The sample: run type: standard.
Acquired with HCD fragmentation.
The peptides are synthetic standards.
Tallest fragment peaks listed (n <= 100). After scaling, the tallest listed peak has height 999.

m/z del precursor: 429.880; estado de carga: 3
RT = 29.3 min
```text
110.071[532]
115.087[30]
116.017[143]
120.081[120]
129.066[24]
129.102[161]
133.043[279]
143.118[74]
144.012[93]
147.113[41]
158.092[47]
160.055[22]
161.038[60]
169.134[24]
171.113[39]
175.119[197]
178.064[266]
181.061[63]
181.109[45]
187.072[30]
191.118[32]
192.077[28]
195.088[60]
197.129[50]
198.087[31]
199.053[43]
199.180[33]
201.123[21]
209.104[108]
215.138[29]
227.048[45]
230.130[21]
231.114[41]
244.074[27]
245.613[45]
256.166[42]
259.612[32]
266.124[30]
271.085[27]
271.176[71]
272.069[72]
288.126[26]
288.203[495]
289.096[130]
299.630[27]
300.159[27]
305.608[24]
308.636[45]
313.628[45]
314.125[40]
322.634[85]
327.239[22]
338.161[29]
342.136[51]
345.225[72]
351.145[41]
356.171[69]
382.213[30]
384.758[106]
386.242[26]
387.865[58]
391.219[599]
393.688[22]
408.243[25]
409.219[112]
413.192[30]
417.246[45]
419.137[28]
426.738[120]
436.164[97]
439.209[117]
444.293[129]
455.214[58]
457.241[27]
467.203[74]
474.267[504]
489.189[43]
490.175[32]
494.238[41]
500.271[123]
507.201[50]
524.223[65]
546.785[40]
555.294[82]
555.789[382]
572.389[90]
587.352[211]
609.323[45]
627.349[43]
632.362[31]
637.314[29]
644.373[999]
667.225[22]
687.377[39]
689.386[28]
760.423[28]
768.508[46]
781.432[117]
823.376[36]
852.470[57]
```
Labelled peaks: imm. H at 110.071; imm. F at 120.081; a_1+ at 133.043; int(GL-CO) at 143.118; y_1-NH3+ at 158.092; int(GL) at 171.113; y_1+ at 175.119; int(AH-CO) at 181.109; int(GE) at 187.072; int(HG) at 195.088; int(AH) at 209.104; int(AHG) at 266.124; b_2-H2O+ at 271.085; y_2-NH3+ at 271.176; b_2-NH3+ at 272.069; y_2+ at 288.203; b_2+ at 289.096; b_5-H2O++ at 313.628; b_5-NH3++ at 314.125; b_5++ at 322.634; b_6-H2O++ at 342.136; b_6++ at 351.145; int(FAH) at 356.171; y_7-H2O++ at 382.213; y_7++ at 391.219; int(FAHG) at 413.192; y_3+ at 417.246; b_3-NH3+ at 419.137; y_8++ at 426.738; b_3+ at 436.164; y_4-NH3+ at 457.241; y_4+ at 474.267; b_4-H2O+ at 489.189; b_4-NH3+ at 490.175; y_9++ at 500.271; b_4+ at 507.201; y_10-H2O++ at 555.294; y_10-NH3++ at 555.789; y_5+ at 587.352; y_6-NH3+ at 627.349; y_6+ at 644.373; y_7+ at 781.432; y_8+ at 852.470
Leading candidate: C[+57.0215]QFAHGLGELR, probability 99%
Modifications: carbamidomethylation on C1
Elemental formula: C55H86N18O16S
Intensity explained: 68%
Observed mass: 1286.618 Da